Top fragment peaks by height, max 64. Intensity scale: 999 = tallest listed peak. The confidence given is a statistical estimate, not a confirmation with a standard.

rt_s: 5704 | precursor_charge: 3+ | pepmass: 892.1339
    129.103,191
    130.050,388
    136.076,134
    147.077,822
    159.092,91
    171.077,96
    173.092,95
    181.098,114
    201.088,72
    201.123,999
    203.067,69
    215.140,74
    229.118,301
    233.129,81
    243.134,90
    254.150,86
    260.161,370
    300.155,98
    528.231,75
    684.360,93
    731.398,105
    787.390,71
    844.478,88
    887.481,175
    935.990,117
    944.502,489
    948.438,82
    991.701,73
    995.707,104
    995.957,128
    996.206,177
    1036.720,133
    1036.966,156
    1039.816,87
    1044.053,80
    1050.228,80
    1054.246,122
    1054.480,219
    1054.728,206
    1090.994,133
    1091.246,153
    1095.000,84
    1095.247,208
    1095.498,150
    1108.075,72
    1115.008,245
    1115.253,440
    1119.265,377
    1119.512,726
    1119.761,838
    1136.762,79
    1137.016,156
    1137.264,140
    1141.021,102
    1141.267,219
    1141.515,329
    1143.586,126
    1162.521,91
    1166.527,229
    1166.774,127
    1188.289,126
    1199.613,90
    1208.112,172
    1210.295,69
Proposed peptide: GTITTKELGTVMRSLGQNPTEAELQ
Conf.: 90%
Mods: none
Precursor error: +5.8 ppm
Share of listed intensity explained: 27%
Bond coverage: 8 of 24
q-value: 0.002
Source protein: Calmodulin isoform X1 (LOC113505800, A0A7E5WVW2)
Location: 30-54
Species: Trichoplusia ni
Measured neutral mass: 2673.380 Da
Cleavage: one end was not made by the enzyme
Peak annotations:
ion	m/z
y1-NH3	130.05
y1	147.08
y2-NH3	243.13
b3-H2O	254.15
y2	260.16
int. ELG	300.16
int. PTEAE	528.23
b7	731.40
y7	787.39
b8	844.48
b17++	887.48
b18-NH3++	935.99
b18++	944.50
b21++	1108.08
b22++	1143.59
b23++	1208.11

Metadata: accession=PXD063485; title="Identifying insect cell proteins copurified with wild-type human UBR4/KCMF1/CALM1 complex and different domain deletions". The analysed material came from Trichoplusia ni. Sample conditions: strain: High Five cells; material: purified recombinant human UBR4/KCMF1/CALM1 complex with copurified insect proteins; extract: HisTrap affinity and size-exclusion purification. The proteins had been digested by Asp-N. Mass spectrometer: Orbitrap Exploris 480. Fragmentation method: HCD.